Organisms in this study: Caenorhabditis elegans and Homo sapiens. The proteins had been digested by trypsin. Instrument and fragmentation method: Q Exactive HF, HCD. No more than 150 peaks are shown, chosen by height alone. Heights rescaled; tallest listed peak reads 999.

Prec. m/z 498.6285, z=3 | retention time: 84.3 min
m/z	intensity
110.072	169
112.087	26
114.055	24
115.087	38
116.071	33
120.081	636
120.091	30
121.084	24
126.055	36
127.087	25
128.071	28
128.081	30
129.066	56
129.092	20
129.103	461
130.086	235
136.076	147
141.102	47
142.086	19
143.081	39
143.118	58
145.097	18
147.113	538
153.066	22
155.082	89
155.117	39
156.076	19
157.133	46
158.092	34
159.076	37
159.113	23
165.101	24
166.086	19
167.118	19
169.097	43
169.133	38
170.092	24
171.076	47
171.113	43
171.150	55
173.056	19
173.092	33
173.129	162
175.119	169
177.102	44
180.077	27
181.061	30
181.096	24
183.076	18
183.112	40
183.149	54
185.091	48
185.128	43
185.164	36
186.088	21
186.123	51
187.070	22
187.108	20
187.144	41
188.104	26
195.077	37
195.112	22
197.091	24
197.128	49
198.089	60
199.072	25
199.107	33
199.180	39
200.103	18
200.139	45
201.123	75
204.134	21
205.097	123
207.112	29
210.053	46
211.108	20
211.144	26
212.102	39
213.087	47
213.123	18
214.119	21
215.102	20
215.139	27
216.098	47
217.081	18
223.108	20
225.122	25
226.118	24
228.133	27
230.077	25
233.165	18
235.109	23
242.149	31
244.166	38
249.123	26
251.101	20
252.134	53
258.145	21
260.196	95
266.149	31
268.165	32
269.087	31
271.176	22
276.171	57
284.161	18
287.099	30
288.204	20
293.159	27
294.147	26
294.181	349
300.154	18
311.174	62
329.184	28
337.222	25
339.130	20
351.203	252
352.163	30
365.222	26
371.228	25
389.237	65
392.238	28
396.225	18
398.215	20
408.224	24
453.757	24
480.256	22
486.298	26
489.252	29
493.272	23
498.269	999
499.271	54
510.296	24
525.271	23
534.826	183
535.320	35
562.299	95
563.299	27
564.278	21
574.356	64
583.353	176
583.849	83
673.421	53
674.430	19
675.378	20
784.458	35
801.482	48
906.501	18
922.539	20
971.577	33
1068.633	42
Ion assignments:
147.113,y_1
260.196,y_2
389.237,y_3
574.356,y_4
673.421,y_5
337.222,y_5^2+
801.482,y_6
971.577,y_8
486.298,y_8^2+
1068.633,y_9
534.826,y_9^2+
583.353,y_10^2+
216.098,b_2
329.184,b_3
129.103,y_1-18
130.086,y_1-17
371.228,y_3-18
784.458,y_6-17
392.238,y_6-18^2+
198.089,b_2-18
199.072,b_2-17
311.174,b_3-18
408.224,b_4-18
562.299,b_6-18
675.378,b_7-18
188.104,a_2
252.134,PPG internal
268.165,PGI internal
396.225,PGIQ internal
563.299,b_6-18 M+1
674.430,y_5 M+1
Peptide matches:
#1 QSLPPGIQVK(+57.02)ELK (75%)
Observed mass: 1492.864 Da